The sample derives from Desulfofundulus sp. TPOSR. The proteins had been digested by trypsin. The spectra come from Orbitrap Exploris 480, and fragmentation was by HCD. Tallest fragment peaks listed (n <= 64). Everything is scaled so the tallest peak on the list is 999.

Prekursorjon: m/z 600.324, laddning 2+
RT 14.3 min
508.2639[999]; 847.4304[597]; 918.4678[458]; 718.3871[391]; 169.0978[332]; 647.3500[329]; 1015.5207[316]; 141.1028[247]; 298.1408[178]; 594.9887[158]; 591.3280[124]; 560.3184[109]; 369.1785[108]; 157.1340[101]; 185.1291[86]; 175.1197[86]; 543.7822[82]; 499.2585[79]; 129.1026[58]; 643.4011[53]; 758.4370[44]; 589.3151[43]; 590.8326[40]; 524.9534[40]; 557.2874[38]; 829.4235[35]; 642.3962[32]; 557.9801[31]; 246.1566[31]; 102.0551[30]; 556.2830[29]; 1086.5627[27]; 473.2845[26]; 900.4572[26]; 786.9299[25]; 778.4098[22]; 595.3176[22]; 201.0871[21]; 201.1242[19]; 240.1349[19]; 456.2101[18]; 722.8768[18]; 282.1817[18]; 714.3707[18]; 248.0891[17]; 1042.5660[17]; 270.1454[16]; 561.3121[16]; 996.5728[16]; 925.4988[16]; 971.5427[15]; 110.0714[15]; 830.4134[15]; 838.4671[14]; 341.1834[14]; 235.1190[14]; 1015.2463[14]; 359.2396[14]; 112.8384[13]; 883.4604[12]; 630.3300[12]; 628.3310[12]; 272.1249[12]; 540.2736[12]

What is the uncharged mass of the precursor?
M = (m/z − 1.00728) × 2 = 1198.633 Da.

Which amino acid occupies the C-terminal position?
Arginine (R)

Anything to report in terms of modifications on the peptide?
No.

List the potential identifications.
IAPAEASSNLAR (secure)

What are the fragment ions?
102.0551 = imm E | 141.1028 = int(AP-CO) | 157.1340 = a2+ | 169.0978 = int(AP) | 175.1197 = y1+ | 185.1291 = b2+ | 201.0871 = int(AE) | 240.1349 = int(APA) | 246.1566 = y2+ | 272.1249 = int(AEA) | 282.1817 = b3+ | 298.1408 = int(PAE) | 359.2396 = y3+ | 369.1785 = int(APAE) | 456.2101 = int(PAEAS) | 473.2845 = y4+ | 499.2585 = y10-H2O++ | 508.2639 = y10++ | 543.7822 = y11++ | 560.3184 = y5+ | 647.3500 = y6+ | 718.3871 = y7+ | 829.4235 = y8-H2O+ | 847.4304 = y8+ | 900.4572 = y9-H2O+ | 918.4678 = y9+ | 1015.5207 = y10+ | 1086.5627 = y11+

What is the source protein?
Glutamyl-tRNA(Gln) amidotransferase subunit A (gatA, A0A6N7ISB1, Desulfofundulus thermobenzoicus), residues 312 to 323; it is shared, with other genes numbering 1.

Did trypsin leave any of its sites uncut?
It has none.